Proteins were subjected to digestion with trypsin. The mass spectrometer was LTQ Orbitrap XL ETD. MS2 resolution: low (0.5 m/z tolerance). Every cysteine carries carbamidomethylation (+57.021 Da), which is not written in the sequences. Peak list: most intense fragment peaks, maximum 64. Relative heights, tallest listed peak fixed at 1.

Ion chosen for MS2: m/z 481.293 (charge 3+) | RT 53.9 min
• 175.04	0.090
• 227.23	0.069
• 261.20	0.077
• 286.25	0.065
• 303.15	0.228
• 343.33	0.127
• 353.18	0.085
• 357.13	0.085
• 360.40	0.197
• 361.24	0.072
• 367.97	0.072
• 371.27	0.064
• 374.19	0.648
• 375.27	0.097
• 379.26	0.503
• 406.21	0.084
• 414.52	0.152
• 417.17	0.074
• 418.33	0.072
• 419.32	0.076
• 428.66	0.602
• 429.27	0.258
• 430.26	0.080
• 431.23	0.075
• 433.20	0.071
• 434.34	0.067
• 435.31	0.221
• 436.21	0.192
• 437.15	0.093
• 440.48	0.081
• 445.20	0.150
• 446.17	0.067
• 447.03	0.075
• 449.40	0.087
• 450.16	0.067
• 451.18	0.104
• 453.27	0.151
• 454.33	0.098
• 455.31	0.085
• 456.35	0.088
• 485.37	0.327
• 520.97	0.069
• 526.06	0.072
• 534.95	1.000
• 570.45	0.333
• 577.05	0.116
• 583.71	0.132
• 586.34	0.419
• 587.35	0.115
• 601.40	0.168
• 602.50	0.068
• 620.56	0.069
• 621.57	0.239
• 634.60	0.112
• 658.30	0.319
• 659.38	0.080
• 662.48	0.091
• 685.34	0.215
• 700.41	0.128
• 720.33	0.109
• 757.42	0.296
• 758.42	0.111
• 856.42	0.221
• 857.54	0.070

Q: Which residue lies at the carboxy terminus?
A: Arginine, i.e. R.

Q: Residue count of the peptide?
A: Residue count: 13.

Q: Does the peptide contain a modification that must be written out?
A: No, nothing to report.

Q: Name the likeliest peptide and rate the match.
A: RFPGSIVVLVAQR
Assignment confidence: almost certain
Other possibilities: none in contention

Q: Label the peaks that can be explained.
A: 175.04 y1, 303.15 y2, 374.19 y3, 586.34 y5, 685.34 y6, 343.33 y6(2+), 449.40 y8(2+), 658.30 b6, 757.42 b7, 379.26 b7(2+), 856.42 b8, 428.66 b8(2+), 485.37 b9(2+), 534.95 b10(2+), 570.45 b11(2+), 357.13 y3-NH3, 634.60 b12(2+) or y12-H2O(2+), 375.27 y3 isotope, 587.35 y5 isotope, 659.38 b6 isotope, 758.42 b7 isotope, 857.54 b8 isotope